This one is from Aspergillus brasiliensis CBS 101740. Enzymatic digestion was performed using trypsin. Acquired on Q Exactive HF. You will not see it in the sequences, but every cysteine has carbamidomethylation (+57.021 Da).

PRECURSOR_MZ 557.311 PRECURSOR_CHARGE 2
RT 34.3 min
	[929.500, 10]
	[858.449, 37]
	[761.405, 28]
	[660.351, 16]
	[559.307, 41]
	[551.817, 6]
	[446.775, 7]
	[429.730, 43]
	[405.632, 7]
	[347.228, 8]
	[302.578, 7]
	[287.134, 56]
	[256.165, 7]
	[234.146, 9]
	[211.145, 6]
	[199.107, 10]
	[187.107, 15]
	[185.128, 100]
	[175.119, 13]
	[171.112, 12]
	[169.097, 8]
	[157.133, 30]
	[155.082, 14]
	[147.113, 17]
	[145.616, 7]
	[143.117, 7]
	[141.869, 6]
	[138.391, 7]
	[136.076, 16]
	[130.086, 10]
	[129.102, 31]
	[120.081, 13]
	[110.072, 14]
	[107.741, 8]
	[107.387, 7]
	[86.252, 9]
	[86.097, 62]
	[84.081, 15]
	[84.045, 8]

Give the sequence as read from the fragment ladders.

For the precursor at m/z 557.311 in charge state 2+, the neutral mass is 1112.607 Da.

y series (read from the C-terminus; start 19.018, water plus a proton):
y1 147.113: +128.095 = K
y2 234.146: +87.033 = S
y3 347.228: +113.082 = L/I
y5 559.307: +212.079 = possibly D + P (order not shown)
y6 660.351: +101.044 = T
y7 761.405: +101.054 = T
y8 858.449: +97.044 = P
y9 929.500: +71.051 = A
MH+ exceeds the last y ion by 184.11, corresponding to possibly A + L/I (order not shown)

Beginning at a proton (1.007), read the b ions from the N-terminus:
b2 185.128: +184.121 = possibly A + L/I (order not shown)
b3 256.165: +71.037 = A

From these steps alone: [184.121 Da]APTT[212.079 Da]LSK. L stands for leucine or isoleucine, which have the same mass.

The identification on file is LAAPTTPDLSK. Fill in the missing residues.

LA weighs 184.121, for the gap of 184.121.
PD weighs 212.080, for the gap of 212.079.
The peptide's calculated mass is 1112.608 Da.

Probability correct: 99%
Identified fragments: 84.081 Imm-K-NH3, 86.097 Imm-L/I, 129.102 y(1)-H2O, 130.086 y(1)-NH3, 147.113 y(1), 157.133 a(2), 169.097 internal-AP, 171.112 internal-PT-CO, 185.128 b(2), 199.107 internal-PT, 234.146 y(2), 256.165 b(3), 347.228 y(3), 429.730 y(8) 2+, 559.307 y(5), 660.351 y(6), 761.405 y(7), 858.449 y(8), 929.500 y(9)